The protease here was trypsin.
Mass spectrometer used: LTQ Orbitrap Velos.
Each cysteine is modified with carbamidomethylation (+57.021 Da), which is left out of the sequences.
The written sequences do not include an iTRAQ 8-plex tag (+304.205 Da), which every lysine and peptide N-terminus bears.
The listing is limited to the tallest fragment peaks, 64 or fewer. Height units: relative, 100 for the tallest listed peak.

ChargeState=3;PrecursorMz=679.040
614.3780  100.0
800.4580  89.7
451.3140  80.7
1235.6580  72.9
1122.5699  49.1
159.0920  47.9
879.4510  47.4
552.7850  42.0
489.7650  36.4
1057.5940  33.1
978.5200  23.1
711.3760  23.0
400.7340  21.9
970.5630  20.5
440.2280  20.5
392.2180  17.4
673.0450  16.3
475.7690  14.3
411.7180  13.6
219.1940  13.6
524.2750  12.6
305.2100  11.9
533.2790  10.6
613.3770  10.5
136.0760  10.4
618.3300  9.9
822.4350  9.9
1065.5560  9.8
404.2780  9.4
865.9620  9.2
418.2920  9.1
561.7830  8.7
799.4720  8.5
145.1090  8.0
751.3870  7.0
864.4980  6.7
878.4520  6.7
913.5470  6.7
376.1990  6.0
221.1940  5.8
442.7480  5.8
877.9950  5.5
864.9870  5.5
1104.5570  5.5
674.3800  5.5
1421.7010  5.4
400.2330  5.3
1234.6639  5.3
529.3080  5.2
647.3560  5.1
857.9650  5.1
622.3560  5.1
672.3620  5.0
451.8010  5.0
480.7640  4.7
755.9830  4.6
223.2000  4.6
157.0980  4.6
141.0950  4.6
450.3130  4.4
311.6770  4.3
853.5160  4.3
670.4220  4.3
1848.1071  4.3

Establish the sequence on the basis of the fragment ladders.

The 3+ precursor at m/z 679.040 corresponds to a neutral mass of 2034.098 Da.

y series, reading in from the C-terminus, initial value water plus a proton (19.018):
y1 451.3140: +432.2962 = K(+304.21)
y2 614.3780: +163.0640 = Y
y3 800.4580: +186.0800 = W
y4 913.5470: +113.0890 = L/I
y5 970.5630: +57.0160 = G
y6 1057.5940: +87.0310 = S
Last y ion to whole peptide (MH+): 977.51 = a gap (residues unknown)

Series: b; read from: N-terminus; start: a proton (1.007):
b1 404.2780: +403.2707 = V with the terminal +304.21
b3 622.3560: +218.0780 = a gap (could be A + M(+15.99), or M + S, in either order)
b4 751.3870: +129.0310 = E
b5 822.4350: +71.0480 = A
b6 879.4510: +57.0160 = G
b7 978.5200: +99.0690 = V
b8 1065.5560: +87.0360 = S
b9 1122.5699: +57.0139 = G
b10 1235.6580: +113.0881 = L/I
Gap from the last b ion to MH+ - H2O: 781.44 = a gap (residues unknown)

These singly charged ions give only part of the sequence: V(218.0780 Da)EAGVSGLWYK. I and L are not distinguished.

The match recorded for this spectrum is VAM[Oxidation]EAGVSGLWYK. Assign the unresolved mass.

AM[Oxidation] accounts for the 218.0780 gap (calc. 218.073).
Total: 2034.107 Da calculated, 2034.098 Da from the precursor.

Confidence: 99%
Ions assigned: 136.0760 [imm(Y)] | 157.0980 [internal-GV] | 159.0920 [imm(W)] | 305.2100 [tag ion] | 392.2180 [y3-17(2+)] | 400.7340 [y3(2+)] | 404.2780 [b1] | 451.3140 [y1] | 529.3080 [y6(2+)] | 614.3780 [y2] | 622.3560 [b3] | 673.0450 [parent-18(3+)] | 751.3870 [b4] | 800.4580 [y3] | 822.4350 [b5] | 879.4510 [b6] | 913.5470 [y4] | 970.5630 [y5] | 978.5200 [b7] | 1057.5940 [y6] | 1065.5560 [b8] | 1104.5570 [b9-18] | 1122.5699 [b9] | 1235.6580 [b10]